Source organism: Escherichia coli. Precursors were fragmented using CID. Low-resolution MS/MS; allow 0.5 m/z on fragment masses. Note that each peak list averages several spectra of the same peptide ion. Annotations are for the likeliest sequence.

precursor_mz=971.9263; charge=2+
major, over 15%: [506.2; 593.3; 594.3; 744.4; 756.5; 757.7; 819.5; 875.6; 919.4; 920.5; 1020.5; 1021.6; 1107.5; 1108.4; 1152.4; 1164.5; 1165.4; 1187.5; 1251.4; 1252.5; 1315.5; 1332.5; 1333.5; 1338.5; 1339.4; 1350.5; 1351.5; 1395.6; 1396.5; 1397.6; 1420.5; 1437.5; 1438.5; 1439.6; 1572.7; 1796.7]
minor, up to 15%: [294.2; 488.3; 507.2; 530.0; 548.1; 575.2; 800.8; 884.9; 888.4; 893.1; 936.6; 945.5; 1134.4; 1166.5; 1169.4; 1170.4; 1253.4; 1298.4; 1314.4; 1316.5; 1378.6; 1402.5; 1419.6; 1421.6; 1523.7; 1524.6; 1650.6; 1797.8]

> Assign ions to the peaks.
{"y_2": 294.2, "y_4": 506.2, "y_5": 593.3, "y_6": 756.5, "y_7": 919.4, "y_8": 1020.5, "y_9": 1107.5, "y_10": 1164.5, "y_11": 1251.4, "y_12": 1338.5, "y_13": 1395.6, "y_14": 1523.7, "y_15++": 819.5, "y_16++": 893.1, "b_5": 548.1, "b_12": 1187.5, "b_13": 1350.5, "b_14": 1437.5, "b_17": 1796.7, "y_4-H2O": 488.3, "y_5-H2O": 575.2, "y_13-NH3": 1378.6, "b_12-H2O": 1169.4, "b_12-NH3": 1170.4, "b_13-H2O": 1332.5, "b_13-NH3": 1333.5, "b_14-H2O": 1419.6, "b_14-NH3": 1420.5, "y_4 13C": 507.2, "y_5 13C": 594.3, "y_7 13C": 920.5, "y_9 13C": 1108.4, "y_10 13C": 1165.4, "y_11 13C": 1252.5, "b_13 13C": 1351.5, "y_13 13C": 1396.5, "b_14-NH3 13C": 1421.6, "b_14 13C": 1438.5, "y_14 13C": 1524.6, "b_17 13C": 1797.8}

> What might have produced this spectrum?
SAFNQGSSGSTYYSPDFK
Certainty: 99%

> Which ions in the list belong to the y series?
y2, y4, y5, y6, y7, y8, y9, y10, y11, y12, y13, y14, y15 and y16.

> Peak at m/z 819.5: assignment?
At m/z 819.5: y_15++, corresponding to the last 15 residues (NQGSSGSTYYSPDFK), charge 2+.

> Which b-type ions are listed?
b5, b12, b13, b14 and b17.